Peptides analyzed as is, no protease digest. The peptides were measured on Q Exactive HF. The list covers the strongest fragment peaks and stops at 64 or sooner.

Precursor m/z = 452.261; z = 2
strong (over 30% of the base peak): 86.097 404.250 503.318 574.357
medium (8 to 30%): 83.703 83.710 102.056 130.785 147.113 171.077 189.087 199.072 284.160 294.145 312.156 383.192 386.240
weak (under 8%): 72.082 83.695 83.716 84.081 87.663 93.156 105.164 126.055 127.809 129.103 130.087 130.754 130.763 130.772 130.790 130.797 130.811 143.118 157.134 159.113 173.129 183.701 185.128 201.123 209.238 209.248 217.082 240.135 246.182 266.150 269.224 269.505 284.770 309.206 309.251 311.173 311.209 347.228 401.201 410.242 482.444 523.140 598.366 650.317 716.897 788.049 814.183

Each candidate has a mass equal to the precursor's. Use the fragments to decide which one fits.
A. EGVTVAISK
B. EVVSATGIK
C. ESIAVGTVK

ESIAVGTVK, choice C. Ion types: b and y; matched: 2 for A, 1 for B and 8 for C.

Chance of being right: 99%
Assigned peaks: 72.082 is Imm-V | 84.081 is Imm-K-NH3 | 86.097 is Imm-L/I | 102.056 is a1 | 129.103 is y1-H2O | 130.087 is y1-NH3 | 147.113 is y1 | 157.134 is int(IA-CO) | 173.129 is int(SI-CO) | 185.128 is int(IA) | 189.087 is a2 | 199.072 is b2-H2O | 201.123 is int(SI) | 217.082 is b2 | 246.182 is y2 | 312.156 is b3-H2O | 347.228 is y3 | 383.192 is b4-H2O | 386.240 is y4-H2O | 401.201 is b4 | 404.250 is y4 | 503.318 is y5 | 574.357 is y6